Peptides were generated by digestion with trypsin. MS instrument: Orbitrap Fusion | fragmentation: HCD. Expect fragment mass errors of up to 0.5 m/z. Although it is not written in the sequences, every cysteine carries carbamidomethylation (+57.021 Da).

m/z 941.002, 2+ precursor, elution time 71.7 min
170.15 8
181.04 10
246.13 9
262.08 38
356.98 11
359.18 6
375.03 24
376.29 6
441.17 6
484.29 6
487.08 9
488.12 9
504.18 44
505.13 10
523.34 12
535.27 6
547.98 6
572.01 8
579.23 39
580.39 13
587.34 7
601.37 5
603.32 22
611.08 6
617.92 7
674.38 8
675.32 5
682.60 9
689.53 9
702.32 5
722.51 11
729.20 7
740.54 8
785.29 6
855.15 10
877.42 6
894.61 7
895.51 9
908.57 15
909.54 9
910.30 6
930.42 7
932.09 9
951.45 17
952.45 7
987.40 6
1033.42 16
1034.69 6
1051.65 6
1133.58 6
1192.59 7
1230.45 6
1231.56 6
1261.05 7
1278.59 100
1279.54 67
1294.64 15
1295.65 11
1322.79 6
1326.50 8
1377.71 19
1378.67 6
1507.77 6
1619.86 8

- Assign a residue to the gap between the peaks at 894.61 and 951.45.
  The difference is 56.84, which corresponds to glycine (G), residue mass 57.02.

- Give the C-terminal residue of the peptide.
  Lysine, i.e. K.

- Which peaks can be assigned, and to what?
  246.13 = y2+ +VK | 579.23 = y5+ +PHV | 894.61 = y8+ +TTI | 951.45 = y9+ +G | 1278.59 = y12+ +PMV | 1377.71 = y13+ +V | 689.53 = y13++ | 1619.86 = y15+ +IE | 262.08 = b2+ +NM(+15.99) | 375.03 = b3+ +I | 504.18 = b4+ +E | 603.32 = b5+ +V | 930.42 = b8+ +PMV | 987.40 = b9+ +G | 674.38 = y6-H2O+ | 877.42 = y8-NH3+ | 1033.42 = y10-NH3+ | 356.98 = b3-H2O+ | 487.08 = b4-NH3+ | 932.09 = prec-H2O++ | 505.13 = b4+ isotope | 580.39 = y5+ isotope | 952.45 = y9+ isotope | 1279.54 = y12+ isotope | 1378.67 = y13+ isotope

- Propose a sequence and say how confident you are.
  1. NM(+15.99)IEVPMVGTTIPHVVK	firm, 99%

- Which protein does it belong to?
  Small ribosomal subunit protein uS5 (rpsE, D6GQ55), residues 72 to 88.